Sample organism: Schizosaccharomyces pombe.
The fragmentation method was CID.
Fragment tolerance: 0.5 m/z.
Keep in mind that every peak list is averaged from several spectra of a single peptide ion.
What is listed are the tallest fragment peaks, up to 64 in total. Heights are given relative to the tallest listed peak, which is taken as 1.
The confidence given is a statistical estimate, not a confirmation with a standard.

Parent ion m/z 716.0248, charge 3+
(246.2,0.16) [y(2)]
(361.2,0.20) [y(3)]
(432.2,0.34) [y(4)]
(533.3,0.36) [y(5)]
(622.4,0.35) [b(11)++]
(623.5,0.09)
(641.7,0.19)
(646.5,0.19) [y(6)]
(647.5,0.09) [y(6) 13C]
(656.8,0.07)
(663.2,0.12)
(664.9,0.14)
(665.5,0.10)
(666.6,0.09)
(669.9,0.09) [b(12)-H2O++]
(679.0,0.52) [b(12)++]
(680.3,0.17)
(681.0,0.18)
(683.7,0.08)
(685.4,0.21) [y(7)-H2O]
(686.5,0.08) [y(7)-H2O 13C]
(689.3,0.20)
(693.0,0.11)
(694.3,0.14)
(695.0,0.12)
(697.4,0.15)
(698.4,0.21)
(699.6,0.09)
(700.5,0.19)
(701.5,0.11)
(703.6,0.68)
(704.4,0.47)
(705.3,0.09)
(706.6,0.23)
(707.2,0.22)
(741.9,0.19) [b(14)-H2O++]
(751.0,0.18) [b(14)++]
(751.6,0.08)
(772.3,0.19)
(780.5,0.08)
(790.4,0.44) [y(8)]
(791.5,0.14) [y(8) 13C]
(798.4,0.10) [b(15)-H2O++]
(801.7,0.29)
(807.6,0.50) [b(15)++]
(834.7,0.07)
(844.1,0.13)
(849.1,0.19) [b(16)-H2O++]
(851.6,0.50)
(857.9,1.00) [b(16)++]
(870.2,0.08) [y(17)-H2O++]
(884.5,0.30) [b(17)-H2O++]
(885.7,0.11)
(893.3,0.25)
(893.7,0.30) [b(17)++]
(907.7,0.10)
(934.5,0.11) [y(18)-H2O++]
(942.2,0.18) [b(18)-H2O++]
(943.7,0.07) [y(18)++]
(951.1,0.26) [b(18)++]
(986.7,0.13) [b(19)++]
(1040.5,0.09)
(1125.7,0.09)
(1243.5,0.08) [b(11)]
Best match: LFEIDSHIGC[+57.0215]AISGLTADAR (very strong, 99%)
Mods: carbamidomethylation on C10
Calculated monoisotopic mass: 2145.0525 Da
Bond coverage: 9 of 19
Source protein: Probable proteasome subunit alpha type-5 (pup2, Q9UT97)
Organism: Schizosaccharomyces pombe
Residues whose order the peaks leave open: L1-F2, E3-A11, S13-G14